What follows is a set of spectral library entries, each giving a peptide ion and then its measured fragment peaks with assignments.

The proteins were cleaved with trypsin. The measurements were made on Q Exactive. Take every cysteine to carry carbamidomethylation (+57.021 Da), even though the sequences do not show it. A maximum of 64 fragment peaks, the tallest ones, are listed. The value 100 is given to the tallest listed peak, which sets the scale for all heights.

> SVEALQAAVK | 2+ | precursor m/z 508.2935
Mz 101.07 Int 4 [immonium Q]
Mz 102.06 Int 4 [immonium E]
Mz 110.07 Int 6
Mz 114.09 Int 9
Mz 120.08 Int 2
Mz 129.10 Int 8 [y1-H2O]
Mz 130.09 Int 5 [y1-NH3]
Mz 131.12 Int 1
Mz 136.08 Int 8
Mz 143.12 Int 2
Mz 147.11 Int 10 [y1]
Mz 155.08 Int 7
Mz 159.11 Int 100 [a2]
Mz 173.09 Int 3 [internal EA-CO]
Mz 175.12 Int 2
Mz 183.08 Int 2 [internal EA-H2O]
Mz 185.13 Int 1 [internal AL]
Mz 185.16 Int 1
Mz 187.11 Int 19 [b2]
Mz 200.10 Int 3 [internal QA]
Mz 201.09 Int 5 [internal EA]
Mz 201.12 Int 2
Mz 204.13 Int 2
Mz 226.16 Int 2
Mz 242.15 Int 6 [internal LQ]
Mz 246.18 Int 4 [y2]
Mz 254.15 Int 2
Mz 268.17 Int 2
Mz 271.14 Int 4 [internal QAA]
Mz 272.12 Int 1
Mz 296.16 Int 3
Mz 303.20 Int 1
Mz 313.19 Int 8 [internal ALQ]
Mz 316.15 Int 3 [b3]
Mz 317.22 Int 7 [y3]
Mz 343.21 Int 2
Mz 384.23 Int 4 [internal ALQA]
Mz 388.26 Int 12 [y4]
Mz 424.22 Int 3
Mz 439.27 Int 1
Mz 441.21 Int 1
Mz 442.23 Int 1 [internal EALQ]
Mz 455.26 Int 2
Mz 457.28 Int 9
Mz 458.24 Int 2
Mz 487.30 Int 3
Mz 495.26 Int 5
Mz 498.30 Int 2
Mz 499.29 Int 5 [precursor-H2O++]
Mz 513.27 Int 3
Mz 516.31 Int 6 [y5]
Mz 584.31 Int 3
Mz 629.40 Int 5 [y6]
Mz 700.44 Int 8 [y7]
Mz 756.43 Int 1
Mz 811.47 Int 2 [y8-H2O]
Mz 829.47 Int 15 [y8]
Confidence: very high, 99%

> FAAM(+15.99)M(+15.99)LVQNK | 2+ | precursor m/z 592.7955
Mz 101.07 Int 10 [immonium Q]
Mz 110.07 Int 9
Mz 113.07 Int 5
Mz 120.08 Int 100 [immonium F]
Mz 127.09 Int 5
Mz 129.10 Int 52 [y1-H2O]
Mz 130.09 Int 8 [y1-NH3]
Mz 136.08 Int 15
Mz 138.06 Int 12
Mz 141.07 Int 5
Mz 143.12 Int 11
Mz 145.06 Int 13
Mz 147.11 Int 15 [y1]
Mz 155.08 Int 5
Mz 159.08 Int 10
Mz 171.11 Int 9
Mz 173.13 Int 9
Mz 175.12 Int 32
Mz 183.08 Int 5
Mz 191.12 Int 40 [a2]
Mz 200.10 Int 20
Mz 219.11 Int 36 [b2]
Mz 221.09 Int 7
Mz 226.12 Int 11
Mz 239.10 Int 28
Mz 261.13 Int 6
Mz 261.16 Int 21 [y2]
Mz 285.01 Int 53
Mz 285.12 Int 13
Mz 290.15 Int 7 [b3]
Mz 299.06 Int 31
Mz 303.13 Int 5
Mz 344.98 Int 5
Mz 355.07 Int 88
Mz 370.21 Int 10
Mz 372.19 Int 18 [y3-NH3]
Mz 389.22 Int 13 [y3]
Mz 392.72 Int 5
Mz 419.00 Int 9
Mz 432.26 Int 8
Mz 441.20 Int 9
Mz 488.28 Int 13 [y4]
Mz 505.72 Int 7
Mz 545.34 Int 9
Mz 580.81 Int 6
Mz 601.37 Int 6 [y5]
Mz 656.37 Int 6
Mz 673.40 Int 12
Mz 680.36 Int 5
Mz 684.40 Int 16
Mz 741.40 Int 18
Mz 748.40 Int 12 [y6]
Mz 767.44 Int 5
Mz 802.44 Int 39
Mz 901.50 Int 15
Mz 902.49 Int 10
Mz 966.48 Int 5 [y8]
Mz 1002.56 Int 8
Mz 1056.44 Int 14
Mz 1122.51 Int 30
Mz 1160.62 Int 38
Mz 1182.55 Int 58
Mz 1184.52 Int 10
Mz 1270.66 Int 29
Confidence: very high, 99%

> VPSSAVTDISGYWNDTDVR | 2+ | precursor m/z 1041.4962
Mz 116.07 Int 2
Mz 136.08 Int 2 [immonium Y]
Mz 157.06 Int 2
Mz 157.10 Int 3 [internal PS-CO]
Mz 159.08 Int 3 [internal SA]
Mz 159.09 Int 5 [immonium W]
Mz 167.08 Int 6 [internal PS-H2O]
Mz 169.13 Int 15 [a2]
Mz 175.12 Int 20 [y1]
Mz 185.09 Int 13 [internal PS]
Mz 197.13 Int 17 [b2]
Mz 213.12 Int 2
Mz 217.08 Int 2 [internal TD]
Mz 228.10 Int 4 [internal SSA-H2O]
Mz 236.10 Int 4
Mz 240.14 Int 2 [internal SAV-H2O]
Mz 246.11 Int 2 [internal SSA]
Mz 254.11 Int 19 [internal PSS-H2O]
Mz 257.16 Int 2 [y2-NH3]
Mz 258.15 Int 5 [internal SAV]
Mz 266.15 Int 2 [b3-H2O]
Mz 272.12 Int 9 [internal PSS]
Mz 274.19 Int 100 [y2]
Mz 284.16 Int 7 [b3]
Mz 297.15 Int 3
Mz 315.17 Int 6
Mz 316.15 Int 2 [internal VTD]
Mz 325.15 Int 28
Mz 335.17 Int 2
Mz 343.16 Int 42 [internal PSSA]
Mz 345.18 Int 1 [internal SSAV]
Mz 353.18 Int 7 [b4-H2O]
Mz 371.20 Int 6 [b4]
Mz 396.23 Int 4
Mz 401.24 Int 2
Mz 414.24 Int 23 [a5]
Mz 424.22 Int 16 [b5-H2O]
Mz 442.23 Int 42 [b5]
Mz 474.22 Int 2
Mz 490.26 Int 24 [y4]
Mz 494.34 Int 2
Mz 513.31 Int 9 [a6]
Mz 525.27 Int 3
Mz 541.30 Int 9 [b6]
Mz 543.26 Int 1
Mz 605.29 Int 4 [y5]
Mz 632.22 Int 1
Mz 658.30 Int 15
Mz 719.33 Int 5 [y6]
Mz 757.38 Int 7 [b8]
Mz 758.37 Int 2
Mz 905.41 Int 13 [y7]
Mz 1068.47 Int 7 [y8]
Mz 1125.49 Int 23 [y9]
Mz 1136.74 Int 2
Mz 1212.53 Int 60 [y10]
Mz 1325.62 Int 38 [y11]
Mz 1440.65 Int 18 [y12]
Mz 1541.69 Int 67 [y13]
Mz 1542.35 Int 1
Mz 1640.78 Int 22 [y14]
Mz 1711.78 Int 5 [y15]
Mz 1714.50 Int 2
Mz 1885.81 Int 5
Confidence: very high, 99%